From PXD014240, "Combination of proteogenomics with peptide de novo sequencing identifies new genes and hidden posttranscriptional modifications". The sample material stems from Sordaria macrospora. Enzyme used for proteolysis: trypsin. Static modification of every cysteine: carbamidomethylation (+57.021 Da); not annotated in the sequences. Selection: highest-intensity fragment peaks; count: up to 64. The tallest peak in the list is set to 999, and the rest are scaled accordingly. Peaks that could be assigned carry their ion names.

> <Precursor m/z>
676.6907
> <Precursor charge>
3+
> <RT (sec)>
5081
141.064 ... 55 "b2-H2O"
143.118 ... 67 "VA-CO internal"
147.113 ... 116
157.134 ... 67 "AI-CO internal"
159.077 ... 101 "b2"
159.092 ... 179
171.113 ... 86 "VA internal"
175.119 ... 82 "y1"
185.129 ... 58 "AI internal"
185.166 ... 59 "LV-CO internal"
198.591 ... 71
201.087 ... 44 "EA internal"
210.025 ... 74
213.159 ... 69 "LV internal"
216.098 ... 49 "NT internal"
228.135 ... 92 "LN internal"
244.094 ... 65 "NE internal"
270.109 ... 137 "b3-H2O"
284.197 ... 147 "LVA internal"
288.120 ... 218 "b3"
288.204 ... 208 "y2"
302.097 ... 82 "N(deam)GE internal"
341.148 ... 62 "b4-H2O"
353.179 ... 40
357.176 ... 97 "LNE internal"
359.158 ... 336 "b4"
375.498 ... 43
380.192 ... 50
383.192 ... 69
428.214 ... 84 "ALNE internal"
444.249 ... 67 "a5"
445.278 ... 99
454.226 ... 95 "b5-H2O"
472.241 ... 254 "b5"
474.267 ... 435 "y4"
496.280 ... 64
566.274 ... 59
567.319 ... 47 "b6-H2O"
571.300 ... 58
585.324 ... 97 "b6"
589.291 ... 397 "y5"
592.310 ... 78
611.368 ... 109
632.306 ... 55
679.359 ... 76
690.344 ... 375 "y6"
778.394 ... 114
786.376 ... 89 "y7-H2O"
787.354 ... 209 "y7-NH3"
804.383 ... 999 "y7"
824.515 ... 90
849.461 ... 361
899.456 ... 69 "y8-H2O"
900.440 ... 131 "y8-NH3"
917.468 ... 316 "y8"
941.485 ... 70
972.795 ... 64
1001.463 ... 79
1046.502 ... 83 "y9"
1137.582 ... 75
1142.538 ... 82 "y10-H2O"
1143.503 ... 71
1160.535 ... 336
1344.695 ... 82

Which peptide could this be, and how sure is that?
ASEAILVALNELNTN(deam)GEIR (almost certain, 99%)